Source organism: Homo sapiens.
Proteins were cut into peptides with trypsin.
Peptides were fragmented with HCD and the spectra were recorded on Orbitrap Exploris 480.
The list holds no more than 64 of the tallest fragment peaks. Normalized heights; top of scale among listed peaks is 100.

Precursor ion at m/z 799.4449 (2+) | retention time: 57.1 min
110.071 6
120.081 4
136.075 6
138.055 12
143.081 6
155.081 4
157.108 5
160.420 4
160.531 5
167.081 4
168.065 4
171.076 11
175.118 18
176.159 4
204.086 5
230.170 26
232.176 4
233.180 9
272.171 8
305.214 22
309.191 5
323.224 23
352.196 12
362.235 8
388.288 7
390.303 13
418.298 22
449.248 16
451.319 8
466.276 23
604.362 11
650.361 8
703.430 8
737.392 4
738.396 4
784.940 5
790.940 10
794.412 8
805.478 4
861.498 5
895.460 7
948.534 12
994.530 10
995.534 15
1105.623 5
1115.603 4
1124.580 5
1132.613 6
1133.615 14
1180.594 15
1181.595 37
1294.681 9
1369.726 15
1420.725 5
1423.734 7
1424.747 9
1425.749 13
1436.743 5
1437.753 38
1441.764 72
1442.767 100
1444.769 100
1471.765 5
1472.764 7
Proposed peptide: [TMTpro]-LGEVTGSPSPPPR (prob. 99%)
Monoisotopic mass: 1596.8796 Da | Precursor error: -2.7 ppm | Intensity explained: 27% | Precursor neutral mass: 1596.875 Da
Identified fragments: 157.11 (y1-H2O), 175.12 (y1), 272.17 (y2), 305.21 (tag ion), 352.20 (y3-NH3), 390.30 (a1), 418.30 (b1), 449.25 (y4-NH3), 466.28 (y4), 604.36 (b3), 650.36 (y6), 703.43 (b4), 737.39 (y7), 790.94 (precursor-NH3(2+)), 794.41 (y8), 861.50 (b6), 895.46 (y9), 948.53 (b7), 994.53 (y10), 1132.61 (b9), 1180.59 (y12)